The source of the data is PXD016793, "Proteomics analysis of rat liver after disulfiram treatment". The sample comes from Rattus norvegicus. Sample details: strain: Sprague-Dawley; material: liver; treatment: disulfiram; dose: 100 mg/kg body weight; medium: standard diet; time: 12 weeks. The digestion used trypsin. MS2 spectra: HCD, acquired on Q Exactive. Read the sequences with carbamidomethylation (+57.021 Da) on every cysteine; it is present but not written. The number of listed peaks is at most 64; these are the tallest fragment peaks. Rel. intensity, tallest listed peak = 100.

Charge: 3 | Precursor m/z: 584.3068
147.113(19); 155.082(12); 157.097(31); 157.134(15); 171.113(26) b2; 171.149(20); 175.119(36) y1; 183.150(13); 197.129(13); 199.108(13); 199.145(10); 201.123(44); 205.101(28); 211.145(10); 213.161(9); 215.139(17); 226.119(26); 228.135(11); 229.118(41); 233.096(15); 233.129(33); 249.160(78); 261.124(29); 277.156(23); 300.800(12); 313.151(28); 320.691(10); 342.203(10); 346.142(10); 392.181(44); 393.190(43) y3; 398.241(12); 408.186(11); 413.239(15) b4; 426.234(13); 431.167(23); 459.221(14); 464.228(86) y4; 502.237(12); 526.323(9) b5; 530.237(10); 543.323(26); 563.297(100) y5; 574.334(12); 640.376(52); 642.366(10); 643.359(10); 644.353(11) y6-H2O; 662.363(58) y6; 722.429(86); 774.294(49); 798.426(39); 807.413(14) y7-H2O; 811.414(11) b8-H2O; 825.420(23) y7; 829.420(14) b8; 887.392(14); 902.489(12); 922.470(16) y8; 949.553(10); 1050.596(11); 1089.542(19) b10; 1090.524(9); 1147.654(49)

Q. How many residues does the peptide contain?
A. Peptide length = 16 residues.

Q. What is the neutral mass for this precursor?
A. A neutral mass of 1749.899 Da follows from (m/z − 1.00728) × 3.

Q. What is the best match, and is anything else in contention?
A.
* IGIELTDSPYVVASMR, probability 99%
Probably co-isolated: YIDLVPTNLPHLVTR, 3+, precursor 584.34. Ions: b2 277.16, b3 392.18, y6 722.43, y8 949.55, y9 1050.60, y10 1147.65